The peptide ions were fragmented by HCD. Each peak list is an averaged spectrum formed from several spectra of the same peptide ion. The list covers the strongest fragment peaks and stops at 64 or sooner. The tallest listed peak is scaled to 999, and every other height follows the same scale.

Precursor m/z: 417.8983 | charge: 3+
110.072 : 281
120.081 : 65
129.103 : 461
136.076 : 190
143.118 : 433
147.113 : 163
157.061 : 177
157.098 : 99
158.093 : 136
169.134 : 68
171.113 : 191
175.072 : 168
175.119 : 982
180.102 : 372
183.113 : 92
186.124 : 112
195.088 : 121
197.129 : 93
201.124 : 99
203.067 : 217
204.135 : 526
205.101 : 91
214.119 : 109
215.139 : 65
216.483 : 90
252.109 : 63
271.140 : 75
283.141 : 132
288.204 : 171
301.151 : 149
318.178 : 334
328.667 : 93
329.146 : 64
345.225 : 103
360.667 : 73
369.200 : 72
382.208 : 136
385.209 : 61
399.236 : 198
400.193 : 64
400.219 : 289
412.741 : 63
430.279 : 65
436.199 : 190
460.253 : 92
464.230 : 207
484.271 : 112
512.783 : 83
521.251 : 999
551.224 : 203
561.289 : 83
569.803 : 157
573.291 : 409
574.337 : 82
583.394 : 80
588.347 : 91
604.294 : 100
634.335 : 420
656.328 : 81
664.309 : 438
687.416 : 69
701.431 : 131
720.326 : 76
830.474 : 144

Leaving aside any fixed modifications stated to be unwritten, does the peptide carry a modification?
No, none.

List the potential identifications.
INGHEIKDVAR, 99%

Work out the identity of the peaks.
175.119 (y_1) | 110.072 (imm. H) | 569.803 (y_10(2+)) | 830.474 (y_7) | 158.093 (y_1-NH3) | 701.431 (y_6) | 484.271 (y_8(2+)) | 345.225 (y_3) | 460.253 (y_4) | 588.347 (y_5) | 561.289 (y_10-NH3(2+)) | 512.783 (y_9(2+))

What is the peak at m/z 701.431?
Peak at m/z 701.431, assigned y_6: the last 6 residues (IKDVAR), charge 1+.

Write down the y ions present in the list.
y1, y3, y4, y5, y6, y7, y8, y9 and y10.